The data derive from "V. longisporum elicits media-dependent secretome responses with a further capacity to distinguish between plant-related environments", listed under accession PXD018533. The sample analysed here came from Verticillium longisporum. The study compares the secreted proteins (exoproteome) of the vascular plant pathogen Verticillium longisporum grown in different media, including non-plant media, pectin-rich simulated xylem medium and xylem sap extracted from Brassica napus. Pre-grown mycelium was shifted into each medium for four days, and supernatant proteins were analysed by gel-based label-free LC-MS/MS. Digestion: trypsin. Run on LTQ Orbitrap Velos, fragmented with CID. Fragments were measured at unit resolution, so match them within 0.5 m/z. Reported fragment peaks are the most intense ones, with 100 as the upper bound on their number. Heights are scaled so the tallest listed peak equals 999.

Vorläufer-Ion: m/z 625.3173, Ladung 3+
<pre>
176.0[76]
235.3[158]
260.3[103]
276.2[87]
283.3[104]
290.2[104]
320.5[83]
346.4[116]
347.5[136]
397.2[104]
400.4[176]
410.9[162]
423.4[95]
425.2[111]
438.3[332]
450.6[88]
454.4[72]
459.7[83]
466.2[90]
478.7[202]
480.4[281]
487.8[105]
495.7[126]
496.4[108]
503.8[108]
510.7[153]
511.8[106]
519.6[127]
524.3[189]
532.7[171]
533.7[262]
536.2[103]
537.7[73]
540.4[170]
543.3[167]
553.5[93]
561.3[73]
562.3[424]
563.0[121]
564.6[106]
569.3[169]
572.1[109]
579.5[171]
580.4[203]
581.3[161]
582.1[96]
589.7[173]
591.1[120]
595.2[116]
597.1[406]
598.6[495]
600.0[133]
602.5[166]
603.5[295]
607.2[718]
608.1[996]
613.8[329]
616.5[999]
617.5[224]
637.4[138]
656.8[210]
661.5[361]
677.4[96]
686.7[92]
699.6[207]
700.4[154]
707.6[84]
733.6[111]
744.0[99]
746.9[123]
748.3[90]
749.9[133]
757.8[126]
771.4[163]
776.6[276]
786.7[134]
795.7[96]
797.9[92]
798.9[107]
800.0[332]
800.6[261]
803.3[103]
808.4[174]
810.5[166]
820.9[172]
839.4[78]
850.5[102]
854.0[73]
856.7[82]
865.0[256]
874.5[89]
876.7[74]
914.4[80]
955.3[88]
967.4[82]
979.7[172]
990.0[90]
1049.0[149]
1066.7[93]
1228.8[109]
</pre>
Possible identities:
* YPFPVEVFSFVSQAEK | 90%
Precursor mass error: +0.1 ppm
Bonds covered: 4 of 15
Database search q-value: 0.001
Observed mass: 1872.930 Da
Order not shown by the fragments: Y1-S9, S12-A14, E15-K16
Marked peaks: 276.2 = y2, 562.3 = y5, 661.5 = y6, 808.4 = y7, 533.7 = b9^2, 607.2 = b10^2, 656.8 = b11^2, 800.0 = b14^2, 598.6 = b10-H2O^2